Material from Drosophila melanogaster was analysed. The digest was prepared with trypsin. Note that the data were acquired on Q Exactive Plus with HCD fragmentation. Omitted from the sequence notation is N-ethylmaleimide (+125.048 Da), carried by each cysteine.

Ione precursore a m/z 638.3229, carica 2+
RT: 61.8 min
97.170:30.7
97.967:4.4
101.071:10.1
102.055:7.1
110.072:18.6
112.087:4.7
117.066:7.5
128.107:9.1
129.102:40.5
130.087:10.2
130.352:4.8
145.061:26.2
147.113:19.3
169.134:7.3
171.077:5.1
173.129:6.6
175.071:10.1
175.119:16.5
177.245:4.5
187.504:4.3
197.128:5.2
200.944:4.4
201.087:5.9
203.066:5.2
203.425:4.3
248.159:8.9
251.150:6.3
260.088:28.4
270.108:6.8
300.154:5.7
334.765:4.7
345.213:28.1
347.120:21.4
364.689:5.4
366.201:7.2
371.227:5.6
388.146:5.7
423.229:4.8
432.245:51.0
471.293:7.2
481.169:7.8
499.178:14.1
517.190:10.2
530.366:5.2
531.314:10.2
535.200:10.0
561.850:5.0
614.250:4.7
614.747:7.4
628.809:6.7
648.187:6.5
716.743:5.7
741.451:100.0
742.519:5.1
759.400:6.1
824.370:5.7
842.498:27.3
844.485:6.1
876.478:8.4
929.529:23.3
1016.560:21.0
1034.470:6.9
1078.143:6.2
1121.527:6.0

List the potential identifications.
SGDSSTPLVSPTK (prob. 0.99)

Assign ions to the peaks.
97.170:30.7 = n/a
97.967:4.4 = n/a
101.071:10.1 = n/a
102.055:7.1 = n/a
110.072:18.6 = n/a
112.087:4.7 = n/a
117.066:7.5 = a2+
128.107:9.1 = n/a
129.102:40.5 = y1-H2O+
130.087:10.2 = y1-NH3+
130.352:4.8 = n/a
145.061:26.2 = b2+
147.113:19.3 = y1+
169.134:7.3 = n/a
171.077:5.1 = n/a
173.129:6.6 = n/a
175.071:10.1 = internal SS
175.119:16.5 = n/a
177.245:4.5 = n/a
187.504:4.3 = n/a
197.128:5.2 = n/a
200.944:4.4 = n/a
201.087:5.9 = n/a
203.066:5.2 = internal DS
203.425:4.3 = n/a
248.159:8.9 = y2+
251.150:6.3 = n/a
260.088:28.4 = b3+
270.108:6.8 = n/a
300.154:5.7 = n/a
334.765:4.7 = n/a
345.213:28.1 = y3+
347.120:21.4 = b4+
364.689:5.4 = n/a
366.201:7.2 = n/a
371.227:5.6 = y7++
388.146:5.7 = n/a
423.229:4.8 = n/a
432.245:51.0 = y4+
471.293:7.2 = n/a
481.169:7.8 = n/a
499.178:14.1 = n/a
517.190:10.2 = b6-H2O+
530.366:5.2 = n/a
531.314:10.2 = y5+
535.200:10.0 = b6+
561.850:5.0 = n/a
614.250:4.7 = n/a
614.747:7.4 = n/a
628.809:6.7 = n/a
648.187:6.5 = n/a
716.743:5.7 = n/a
741.451:100.0 = y7+
742.519:5.1 = n/a
759.400:6.1 = n/a
824.370:5.7 = n/a
842.498:27.3 = y8+
844.485:6.1 = n/a
876.478:8.4 = n/a
929.529:23.3 = y9+
1016.560:21.0 = y10+
1034.470:6.9 = n/a
1078.143:6.2 = n/a
1121.527:6.0 = n/a

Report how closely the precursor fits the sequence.
m/z calculated: 638.3250. Resulting error: -3.3 ppm.

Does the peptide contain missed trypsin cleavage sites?
It has none.